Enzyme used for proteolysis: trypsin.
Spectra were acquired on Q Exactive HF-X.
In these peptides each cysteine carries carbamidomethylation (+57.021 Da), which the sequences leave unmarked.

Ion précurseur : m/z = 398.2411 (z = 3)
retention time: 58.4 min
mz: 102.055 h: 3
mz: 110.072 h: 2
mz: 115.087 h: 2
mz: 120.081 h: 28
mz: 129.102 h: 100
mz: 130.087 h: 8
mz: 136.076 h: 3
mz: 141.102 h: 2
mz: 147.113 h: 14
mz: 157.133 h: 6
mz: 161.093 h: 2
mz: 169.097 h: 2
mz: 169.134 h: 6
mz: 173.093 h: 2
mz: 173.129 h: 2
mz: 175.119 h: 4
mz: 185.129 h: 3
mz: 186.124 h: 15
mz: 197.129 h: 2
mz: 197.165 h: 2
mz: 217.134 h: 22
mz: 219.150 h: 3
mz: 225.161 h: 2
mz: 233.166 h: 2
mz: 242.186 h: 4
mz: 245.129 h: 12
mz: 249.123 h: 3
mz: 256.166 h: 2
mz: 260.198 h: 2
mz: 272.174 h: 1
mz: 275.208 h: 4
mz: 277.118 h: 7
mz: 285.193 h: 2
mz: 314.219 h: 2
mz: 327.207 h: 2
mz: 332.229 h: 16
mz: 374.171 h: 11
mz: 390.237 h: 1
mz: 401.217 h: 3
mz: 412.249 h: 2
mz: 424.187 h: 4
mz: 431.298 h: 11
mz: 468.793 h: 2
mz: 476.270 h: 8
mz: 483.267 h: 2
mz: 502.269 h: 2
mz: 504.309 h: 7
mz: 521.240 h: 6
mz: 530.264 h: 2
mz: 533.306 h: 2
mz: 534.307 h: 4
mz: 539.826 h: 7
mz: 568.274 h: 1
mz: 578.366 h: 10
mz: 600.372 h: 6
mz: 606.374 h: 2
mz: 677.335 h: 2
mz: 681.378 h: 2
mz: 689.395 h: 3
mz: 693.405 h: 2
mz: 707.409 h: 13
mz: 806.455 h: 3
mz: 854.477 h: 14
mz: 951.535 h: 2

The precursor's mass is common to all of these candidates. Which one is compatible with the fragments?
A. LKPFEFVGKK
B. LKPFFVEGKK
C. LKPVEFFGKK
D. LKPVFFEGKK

The answer is A, LKPFEFVGKK. Ion matches (b and y): 10 for A, 8 for B, 7 for C and 7 for D.

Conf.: confident
Ions assigned:
immonium E: 102.055
immonium F: 120.081
y1-H2O+: 129.102
y1-NH3+: 130.087
y1+: 147.113
b2-NH3+: 225.161
b2+: 242.186
y2+: 275.208
int. VGK: 285.193
y3-H2O+: 314.219
y3+: 332.229
int. PFE: 374.171
int. FEF: 424.187
y4+: 431.298
y8++: 476.270
int. KPFE: 502.269
int. PFEF: 521.240
y5+: 578.366
y6-H2O+: 689.395
y6+: 707.409
y7+: 854.477
y8+: 951.535